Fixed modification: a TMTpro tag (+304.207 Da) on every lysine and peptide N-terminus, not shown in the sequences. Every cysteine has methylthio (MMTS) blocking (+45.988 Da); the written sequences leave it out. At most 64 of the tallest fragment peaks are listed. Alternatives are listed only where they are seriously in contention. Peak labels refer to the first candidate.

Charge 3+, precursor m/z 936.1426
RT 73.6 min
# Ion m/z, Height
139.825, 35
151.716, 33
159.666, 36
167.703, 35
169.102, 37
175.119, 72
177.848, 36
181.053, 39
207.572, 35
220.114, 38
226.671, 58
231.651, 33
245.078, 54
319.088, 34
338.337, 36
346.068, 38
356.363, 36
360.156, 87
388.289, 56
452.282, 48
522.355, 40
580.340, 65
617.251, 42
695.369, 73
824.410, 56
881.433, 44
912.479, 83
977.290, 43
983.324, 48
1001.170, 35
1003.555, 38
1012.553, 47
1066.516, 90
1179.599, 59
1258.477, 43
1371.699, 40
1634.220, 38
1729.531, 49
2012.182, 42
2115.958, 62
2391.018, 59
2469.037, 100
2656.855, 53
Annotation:
175.119: y1
360.156: int. PFD
452.282: b1
580.340: b2
695.369: b3
824.410: b4
881.433: b5
912.479: y8
1066.516: b7
1179.599: b8
Best match: FQDEGGQLLGSPFDVPVDITPDR 0.90
Mods: only the fixed ones | Elemental formula: C119[13C]7H193N29[15N]2O41 | Monoisotopic mass: 2805.4146 Da | Precursor error: -3.1 ppm | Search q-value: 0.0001 | Protein: Notchless protein homolog 1 (NLE1, Q9NVX2) | Protein's organism: Homo sapiens | Observed mass: 2805.406 Da | Termini: one end was not made by the enzyme

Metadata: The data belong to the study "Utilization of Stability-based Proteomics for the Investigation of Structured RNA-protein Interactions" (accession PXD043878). This sample is of Homo sapiens origin. Experimental condition: strain: LNCaP; material: nuclear lysate. Protease for the digest: trypsin. Peptides were fragmented with HCD and the spectra were recorded on Orbitrap Exploris 480.